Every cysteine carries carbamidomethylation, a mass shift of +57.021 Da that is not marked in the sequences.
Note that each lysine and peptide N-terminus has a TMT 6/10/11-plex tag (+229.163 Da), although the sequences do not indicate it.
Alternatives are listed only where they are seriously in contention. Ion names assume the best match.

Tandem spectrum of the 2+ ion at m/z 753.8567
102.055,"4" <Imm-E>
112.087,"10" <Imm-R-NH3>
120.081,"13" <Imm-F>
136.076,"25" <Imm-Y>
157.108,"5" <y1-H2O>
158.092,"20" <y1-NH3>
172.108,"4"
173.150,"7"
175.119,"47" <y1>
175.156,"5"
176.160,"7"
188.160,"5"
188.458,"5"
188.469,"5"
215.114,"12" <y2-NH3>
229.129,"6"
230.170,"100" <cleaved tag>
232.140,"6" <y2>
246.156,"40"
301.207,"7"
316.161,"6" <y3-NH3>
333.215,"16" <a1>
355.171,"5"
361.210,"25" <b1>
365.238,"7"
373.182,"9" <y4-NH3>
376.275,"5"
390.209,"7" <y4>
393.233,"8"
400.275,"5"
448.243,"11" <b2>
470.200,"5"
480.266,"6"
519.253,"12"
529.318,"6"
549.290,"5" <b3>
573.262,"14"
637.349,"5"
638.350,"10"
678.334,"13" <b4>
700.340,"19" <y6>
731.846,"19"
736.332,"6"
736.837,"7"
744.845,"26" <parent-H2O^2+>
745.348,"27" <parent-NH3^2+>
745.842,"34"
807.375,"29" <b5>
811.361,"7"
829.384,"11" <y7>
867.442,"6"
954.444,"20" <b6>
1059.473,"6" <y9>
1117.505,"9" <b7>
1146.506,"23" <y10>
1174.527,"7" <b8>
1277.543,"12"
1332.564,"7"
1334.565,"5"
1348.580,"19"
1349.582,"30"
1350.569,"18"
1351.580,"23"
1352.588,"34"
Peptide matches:
#1 MSTEEFYGTGR, probability 99%
Modified residues: only the fixed ones
Monoisotopic mass: 1505.7023 Da
Error: -2.3 ppm
Share of listed intensity explained: 56%
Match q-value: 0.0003
Protein: Small ribosomal subunit protein uS9 (rpsI, A0A6P1ZQ56)
Protein positions: 1-11
Protein's organism: Oceanidesulfovibrio marinus
Precursor neutral mass: 1505.699 Da

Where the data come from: The sample derives from Oceanidesulfovibrio marinus. Sample conditions: run type: fraction series; strain: CS1; material: cells. The proteins had been digested by trypsin. Note that the data were acquired on Q Exactive Plus with HCD fragmentation.